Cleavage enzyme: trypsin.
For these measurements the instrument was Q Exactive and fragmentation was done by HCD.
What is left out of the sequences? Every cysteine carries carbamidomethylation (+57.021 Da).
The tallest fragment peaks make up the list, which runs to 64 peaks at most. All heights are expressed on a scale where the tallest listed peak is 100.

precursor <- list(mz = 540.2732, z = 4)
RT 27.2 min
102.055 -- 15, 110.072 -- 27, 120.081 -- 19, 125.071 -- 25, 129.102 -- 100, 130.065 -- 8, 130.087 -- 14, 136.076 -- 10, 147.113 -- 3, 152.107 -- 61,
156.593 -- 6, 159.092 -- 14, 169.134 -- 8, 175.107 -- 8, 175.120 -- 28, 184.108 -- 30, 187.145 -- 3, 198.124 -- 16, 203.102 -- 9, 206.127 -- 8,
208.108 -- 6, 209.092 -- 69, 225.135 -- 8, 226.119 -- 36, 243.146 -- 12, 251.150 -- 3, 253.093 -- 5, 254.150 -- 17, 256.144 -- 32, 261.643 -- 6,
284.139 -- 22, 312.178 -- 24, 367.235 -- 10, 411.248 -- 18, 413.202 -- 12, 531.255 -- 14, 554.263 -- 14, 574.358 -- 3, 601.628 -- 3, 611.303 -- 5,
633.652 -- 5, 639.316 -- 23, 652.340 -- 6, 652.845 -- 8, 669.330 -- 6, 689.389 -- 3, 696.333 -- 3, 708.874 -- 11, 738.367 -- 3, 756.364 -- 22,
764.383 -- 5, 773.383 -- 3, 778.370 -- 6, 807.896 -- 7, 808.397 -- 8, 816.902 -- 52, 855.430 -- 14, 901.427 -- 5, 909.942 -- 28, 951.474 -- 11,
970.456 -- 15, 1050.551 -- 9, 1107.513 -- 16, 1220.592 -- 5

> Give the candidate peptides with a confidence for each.
* NKPWSEK(cr)LHDVSEEVHR (90%)

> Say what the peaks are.
y(13)++ at 816.902; b(2)-NH3 at 226.119; int(PW-CO) at 256.144; y(14)++ at 909.942; y(1) at 175.120; immonium H at 110.072; y(2) at 312.178; y(15)+++ at 639.316; int(PW) at 284.139; y(6) at 756.364; y(3) at 411.248; y(9) at 1107.513; immonium E at 102.055; y(8) at 970.456; y(9)++ at 554.263; immonium W at 159.092; y(7) at 855.430; int(SEK(cr)) at 413.202; b(2) at 243.146; y(11)++ at 708.874; b(2)-H2O at 225.135; y(13)-NH3++ at 808.397; y(3)++ at 206.127; y(13)-H2O++ at 807.896; y(5) at 669.330; y(2)++ at 156.593; y(4)-H2O++ at 261.643; int(HD) at 253.093; y(10) at 1220.592; y(14)-NH3++ at 901.427; y(12)-H2O++ at 764.383; int(PWSEK(cr)) at 696.333; y(12)++ at 773.383; int(LH) at 251.150

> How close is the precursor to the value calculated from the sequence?
With a calculated m/z of 540.2724, the error comes to +1.6 ppm.